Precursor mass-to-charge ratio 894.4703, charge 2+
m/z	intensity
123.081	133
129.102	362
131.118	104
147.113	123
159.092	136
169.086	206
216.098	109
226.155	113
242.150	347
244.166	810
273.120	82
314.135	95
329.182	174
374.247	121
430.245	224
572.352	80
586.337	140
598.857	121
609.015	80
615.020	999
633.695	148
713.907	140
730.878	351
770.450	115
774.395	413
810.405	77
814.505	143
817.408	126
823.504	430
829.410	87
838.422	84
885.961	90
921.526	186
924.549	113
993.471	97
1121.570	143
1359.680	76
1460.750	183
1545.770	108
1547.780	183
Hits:
- IQSPEIKEYNGVWPK - low
- IQSPELKEYNGVWPK - low
I/L variants: identical fragment masses.
Neutral mass: 1786.926 Da
Peak identities under the best match:
ion	m/z
y2+	244.166
y1-H2O+	129.102
b2+	242.150
y3+	430.245
b3+	329.182
y5+	586.337
immonium W	159.092
y1+	147.113
y2-H2O+	226.155
internal SPE	314.135
p-NH3++	885.961
y14-NH3++	829.410

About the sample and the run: Species: Xenopus laevis. The digest was prepared with trypsin. The mass spectrometer was Q Exactive.